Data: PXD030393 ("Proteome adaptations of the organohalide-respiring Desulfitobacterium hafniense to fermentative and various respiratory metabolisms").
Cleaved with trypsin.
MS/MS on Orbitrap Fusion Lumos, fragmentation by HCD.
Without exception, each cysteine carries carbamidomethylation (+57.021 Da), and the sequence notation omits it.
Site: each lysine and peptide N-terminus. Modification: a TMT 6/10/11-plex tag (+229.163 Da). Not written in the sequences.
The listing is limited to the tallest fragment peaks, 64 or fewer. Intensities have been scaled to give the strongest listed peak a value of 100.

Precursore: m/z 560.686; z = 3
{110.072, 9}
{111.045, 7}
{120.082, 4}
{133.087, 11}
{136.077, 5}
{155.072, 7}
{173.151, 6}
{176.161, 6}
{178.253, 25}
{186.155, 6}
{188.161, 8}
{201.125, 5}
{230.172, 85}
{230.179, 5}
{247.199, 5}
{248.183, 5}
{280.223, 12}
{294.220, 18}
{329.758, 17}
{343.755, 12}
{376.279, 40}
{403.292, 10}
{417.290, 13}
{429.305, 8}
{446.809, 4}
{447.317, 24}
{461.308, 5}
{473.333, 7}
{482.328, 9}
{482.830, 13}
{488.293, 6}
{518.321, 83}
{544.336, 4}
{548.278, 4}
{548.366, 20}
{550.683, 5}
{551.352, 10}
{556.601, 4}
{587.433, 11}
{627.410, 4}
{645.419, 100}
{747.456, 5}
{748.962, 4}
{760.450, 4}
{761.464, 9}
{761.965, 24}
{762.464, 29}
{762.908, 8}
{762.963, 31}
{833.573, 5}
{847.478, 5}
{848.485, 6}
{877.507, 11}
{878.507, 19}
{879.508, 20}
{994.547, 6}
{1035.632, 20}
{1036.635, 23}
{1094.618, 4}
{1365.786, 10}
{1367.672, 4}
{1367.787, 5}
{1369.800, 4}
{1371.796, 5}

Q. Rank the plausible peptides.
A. KVFSDPTAK
Estimated confidence: 0.99

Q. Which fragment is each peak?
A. 120.082 [Imm-F], 230.172 [intact tag], 294.220 [b1^2], 343.755 [b2^2], 376.279 [y1], 417.290 [b3^2], 429.305 [y2-H2O], 447.317 [y2], 518.321 [b5^2], 548.366 [y3], 587.433 [b1], 627.410 [y4-H2O], 645.419 [y4], 760.450 [y5], 833.573 [b3], 847.478 [y6], 994.547 [y7], 1035.632 [b5], 1036.635 [b5+i]

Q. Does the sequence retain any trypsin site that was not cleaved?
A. Number missed: 1, directly after K1.

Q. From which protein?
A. 4Fe-4S ferredoxin iron-sulfur binding domain protein (Dhaf_1976, B8FRA1), residues 68 to 76.

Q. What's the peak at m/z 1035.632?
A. The signal at m/z 1035.632 corresponds to b5, namely the first 5 residues (KVFSD), charge 1+.

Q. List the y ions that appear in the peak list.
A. y1, y2, y3, y4, y5, y6 and y7.